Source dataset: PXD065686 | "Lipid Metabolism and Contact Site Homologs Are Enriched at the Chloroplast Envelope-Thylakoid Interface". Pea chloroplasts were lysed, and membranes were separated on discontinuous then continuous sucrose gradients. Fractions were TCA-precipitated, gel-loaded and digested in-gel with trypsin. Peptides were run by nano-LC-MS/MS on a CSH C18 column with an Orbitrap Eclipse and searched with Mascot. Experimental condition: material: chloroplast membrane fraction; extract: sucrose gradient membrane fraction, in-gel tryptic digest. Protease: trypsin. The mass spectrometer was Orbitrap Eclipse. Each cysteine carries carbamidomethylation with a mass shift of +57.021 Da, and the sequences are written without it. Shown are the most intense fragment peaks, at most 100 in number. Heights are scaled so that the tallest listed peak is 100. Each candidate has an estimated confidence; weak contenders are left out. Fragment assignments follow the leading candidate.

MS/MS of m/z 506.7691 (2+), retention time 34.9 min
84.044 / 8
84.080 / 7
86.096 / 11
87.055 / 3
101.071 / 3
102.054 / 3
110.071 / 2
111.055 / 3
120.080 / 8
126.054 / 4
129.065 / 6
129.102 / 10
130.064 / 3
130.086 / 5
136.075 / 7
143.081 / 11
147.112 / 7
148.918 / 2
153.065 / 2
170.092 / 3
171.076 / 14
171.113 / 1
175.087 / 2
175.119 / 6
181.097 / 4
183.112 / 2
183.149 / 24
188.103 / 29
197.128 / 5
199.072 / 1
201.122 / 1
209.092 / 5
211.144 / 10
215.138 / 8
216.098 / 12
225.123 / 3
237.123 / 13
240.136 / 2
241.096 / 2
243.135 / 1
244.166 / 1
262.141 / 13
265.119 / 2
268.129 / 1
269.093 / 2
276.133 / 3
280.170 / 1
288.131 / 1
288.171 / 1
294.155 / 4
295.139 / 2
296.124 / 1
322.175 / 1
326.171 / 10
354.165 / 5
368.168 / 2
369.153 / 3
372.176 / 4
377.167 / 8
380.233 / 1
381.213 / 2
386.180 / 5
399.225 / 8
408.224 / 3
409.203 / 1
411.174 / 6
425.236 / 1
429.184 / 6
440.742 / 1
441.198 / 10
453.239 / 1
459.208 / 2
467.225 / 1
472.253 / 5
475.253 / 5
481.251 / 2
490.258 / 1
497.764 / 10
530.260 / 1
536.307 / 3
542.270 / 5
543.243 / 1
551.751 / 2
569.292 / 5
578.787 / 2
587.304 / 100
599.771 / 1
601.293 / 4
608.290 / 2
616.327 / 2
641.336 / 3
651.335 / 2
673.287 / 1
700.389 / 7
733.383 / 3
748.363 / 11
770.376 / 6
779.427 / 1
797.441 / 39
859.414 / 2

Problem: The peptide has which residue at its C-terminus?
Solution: That is lysine (K).

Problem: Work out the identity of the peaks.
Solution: {"147.112": "y(1) +K", "262.141": "y(2) +D", "377.167": "y(3) +D", "587.304": "y(5) +PI", "294.155": "y(5)^2", "700.389": "y(6) +I", "797.441": "y(7) +P", "399.225": "y(7)^2", "216.098": "b(2) +NT", "129.102": "y(1)-H2O", "130.086": "y(1)-NH3", "569.292": "y(5)-H2O", "779.427": "y(7)-H2O", "440.742": "y(8)-H2O^2", "199.072": "b(2)-NH3", "295.139": "b(3)-H2O", "296.124": "b(3)-NH3", "408.224": "b(4)-H2O", "733.383": "b(7)-H2O", "87.055": "a(1)", "188.103": "a(2)", "497.764": "precursor-H2O^2", "183.149": "PI-CO internal", "211.144": "PI internal", "326.171": "PID internal", "441.198": "PIDD internal", "536.307": "PIPID internal", "651.335": "PIPIDD internal", "84.080": "imm. K-NH3", "86.096": "imm. L/I"}

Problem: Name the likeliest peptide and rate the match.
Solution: NTPIPIDDK, probability 99%

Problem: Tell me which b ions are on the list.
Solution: b2.

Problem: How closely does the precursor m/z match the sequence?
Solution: Against the calculated m/z of 506.7691, the error is 0.0 ppm.

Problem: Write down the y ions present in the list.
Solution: y1, y2, y3, y5, y6 and y7.